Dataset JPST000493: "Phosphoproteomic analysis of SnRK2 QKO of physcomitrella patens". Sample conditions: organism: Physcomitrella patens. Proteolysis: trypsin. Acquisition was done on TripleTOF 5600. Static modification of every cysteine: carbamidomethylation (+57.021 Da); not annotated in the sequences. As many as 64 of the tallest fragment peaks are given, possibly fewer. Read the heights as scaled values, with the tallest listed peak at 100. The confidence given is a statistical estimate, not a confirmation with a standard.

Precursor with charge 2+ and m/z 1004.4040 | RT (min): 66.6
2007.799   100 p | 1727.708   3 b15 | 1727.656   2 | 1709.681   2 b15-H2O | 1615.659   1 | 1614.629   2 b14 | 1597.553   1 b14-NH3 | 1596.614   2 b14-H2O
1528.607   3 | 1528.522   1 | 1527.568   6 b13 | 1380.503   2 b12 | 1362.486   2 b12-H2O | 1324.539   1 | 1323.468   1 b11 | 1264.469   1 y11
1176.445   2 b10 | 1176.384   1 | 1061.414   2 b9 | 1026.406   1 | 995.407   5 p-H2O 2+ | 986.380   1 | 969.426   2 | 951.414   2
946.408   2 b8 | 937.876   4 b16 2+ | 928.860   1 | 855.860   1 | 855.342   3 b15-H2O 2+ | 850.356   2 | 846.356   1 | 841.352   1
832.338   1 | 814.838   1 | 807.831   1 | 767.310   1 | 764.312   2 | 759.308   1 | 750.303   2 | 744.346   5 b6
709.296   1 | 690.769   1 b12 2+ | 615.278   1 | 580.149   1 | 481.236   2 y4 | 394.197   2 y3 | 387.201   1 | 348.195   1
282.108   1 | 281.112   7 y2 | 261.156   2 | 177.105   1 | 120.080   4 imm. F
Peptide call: VEEKEESDDDM[Oxidation]GFSLFD (prob. 0.99)
Modifications: oxidation on M11
Formula: C84H122N18O37S
Monoisotopic mass: 2006.7939 Da
Error: -0.2 ppm
Share of listed intensity explained: 80%
Cleavages seen: 10 of 16
Measured neutral mass: 2006.793 Da
Residues whose order the peaks leave open: V1-E6, S7-D8